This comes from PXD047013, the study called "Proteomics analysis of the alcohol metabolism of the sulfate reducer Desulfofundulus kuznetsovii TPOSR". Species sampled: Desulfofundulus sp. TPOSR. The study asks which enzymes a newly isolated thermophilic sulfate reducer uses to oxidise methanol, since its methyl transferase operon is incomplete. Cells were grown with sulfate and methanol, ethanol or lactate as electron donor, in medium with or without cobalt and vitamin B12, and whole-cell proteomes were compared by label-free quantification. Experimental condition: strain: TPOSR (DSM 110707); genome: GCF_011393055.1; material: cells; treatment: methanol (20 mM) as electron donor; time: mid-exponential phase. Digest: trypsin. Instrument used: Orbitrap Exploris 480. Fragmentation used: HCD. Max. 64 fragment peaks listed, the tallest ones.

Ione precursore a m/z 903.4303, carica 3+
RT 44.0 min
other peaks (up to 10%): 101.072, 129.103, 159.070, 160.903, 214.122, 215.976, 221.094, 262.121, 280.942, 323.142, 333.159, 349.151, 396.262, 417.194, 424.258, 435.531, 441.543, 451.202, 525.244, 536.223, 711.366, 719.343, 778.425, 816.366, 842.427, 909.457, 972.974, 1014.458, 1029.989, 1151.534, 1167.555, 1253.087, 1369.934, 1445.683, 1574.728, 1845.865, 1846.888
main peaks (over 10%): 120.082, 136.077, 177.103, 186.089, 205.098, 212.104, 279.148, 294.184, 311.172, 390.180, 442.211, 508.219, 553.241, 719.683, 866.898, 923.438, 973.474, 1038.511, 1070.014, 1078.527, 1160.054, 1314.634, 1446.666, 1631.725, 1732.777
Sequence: GFGQYPNVITGEMFEEMAARGEFK - 0.99
Elemental formula: C121H178N30O37S2 | Precursor mass error: +10.3 ppm | Share of listed intensity explained: 77% | Protein match: Putative adenylylsulfate reductase-associated electron transfer protein QmoB (SAMN02745219_03060, A0A1M6L585) | Protein positions: 262-285 | Measured neutral mass: 2707.269 Da | Termini: one end was not made by the enzyme | Residues whose order the peaks leave open: G1-F2, A18-E22, F23-K24
Peaks accounted for:
  101.072 Imm-Q
  120.082 Imm-F
  129.103 y1-H2O
  136.077 Imm-Y
  177.103 a2
  186.089 internal GQ
  205.098 b2
  212.104 internal PN
  214.122 internal NV
  262.121 b3
  294.184 y2
  311.172 internal PNV
  333.159 internal FGQ
  349.151 internal GQY
  390.180 b4
  424.258 internal PNVI
  536.223 b5-NH3
  553.241 b5
  778.425 y7
  816.366 y14(2+)
  866.898 y15(2+)
  909.457 y8
  923.438 y16(2+)
  972.974 y17(2+)
  973.474 y17(2+) M+1
  1029.989 y18(2+)
  1038.511 y9
  1070.014 y19-NH3(2+)
  1078.527 y19(2+)
  1151.534 y20-NH3(2+)
  1160.054 y20(2+)
  1167.555 y10
  1314.634 y11
  1445.683 y12
  1574.728 y13
  1631.725 y14
  1732.777 y15
  1845.865 y16